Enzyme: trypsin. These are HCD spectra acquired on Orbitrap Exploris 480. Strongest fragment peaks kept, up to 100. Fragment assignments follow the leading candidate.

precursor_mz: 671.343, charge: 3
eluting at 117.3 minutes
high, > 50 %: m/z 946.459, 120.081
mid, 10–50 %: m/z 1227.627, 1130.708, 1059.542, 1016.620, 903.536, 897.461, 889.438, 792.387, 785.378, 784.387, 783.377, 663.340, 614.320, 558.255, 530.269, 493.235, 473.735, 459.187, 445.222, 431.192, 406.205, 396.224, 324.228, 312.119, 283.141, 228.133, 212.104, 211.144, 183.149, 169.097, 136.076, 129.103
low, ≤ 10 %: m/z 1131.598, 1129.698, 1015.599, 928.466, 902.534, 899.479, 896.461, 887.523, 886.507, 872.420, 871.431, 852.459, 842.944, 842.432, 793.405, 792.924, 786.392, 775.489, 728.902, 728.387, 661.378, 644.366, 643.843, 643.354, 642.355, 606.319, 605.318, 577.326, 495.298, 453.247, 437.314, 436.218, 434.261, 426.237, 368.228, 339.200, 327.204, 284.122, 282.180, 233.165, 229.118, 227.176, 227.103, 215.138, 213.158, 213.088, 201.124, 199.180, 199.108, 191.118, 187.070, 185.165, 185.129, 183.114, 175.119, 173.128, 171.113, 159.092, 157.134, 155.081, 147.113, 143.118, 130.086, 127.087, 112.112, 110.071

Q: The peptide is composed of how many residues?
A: Residues: 20.

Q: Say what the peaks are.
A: immonium F = 120.081, y10+ = 946.459, b4+ = 459.187, y9+ = 889.438, y13++ = 614.320, b5+ = 558.255, y11+ = 1059.542, y7+ = 663.340, y5+ = 493.235, y9++ = 445.222, a4+ = 431.192, int(PA) = 169.097, b3+ = 312.119, y13+ = 1227.627, b7+ = 785.378, int(NP) = 212.104, y8+ = 792.387, y10++ = 473.735, y4+ = 406.205, int(LNPA) = 396.224, int(LN) = 228.133, int(NPA) = 283.141, a3+ = 284.122, int(VL-CO) = 185.165, int(LS) = 201.124, int(IG-CO) = 143.118, int(PAI) = 282.180, y6+ = 606.319, int(GP) = 155.081, a2+ = 213.088, int(VLN) = 327.204, int(PE) = 227.103, int(GP-CO) = 127.087, int(VL) = 213.158, int(IG) = 171.113, int(LS-H2O) = 183.114, y9-H2O++ = 436.218, int(PE-CO) = 199.108, y13-H2O++ = 605.318, int(LS-CO) = 173.128, y9-H2O+ = 871.431, int(AI) = 185.129, y17-NH3++ = 842.432, y1+ = 175.119, int(AI-CO) = 157.134, int(EG) = 187.070, int(PAIG) = 339.200

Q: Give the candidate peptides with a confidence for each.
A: [-17.0265]-QEAFVLNPAIGPEGLSGSSR
ID confidence: confident, 99%

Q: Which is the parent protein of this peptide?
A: Glucokinase regulatory protein (Gckr, Q07071), residues 240 to 259.

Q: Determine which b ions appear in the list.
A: b3, b4, b5 and b7.

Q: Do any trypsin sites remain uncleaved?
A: There are none.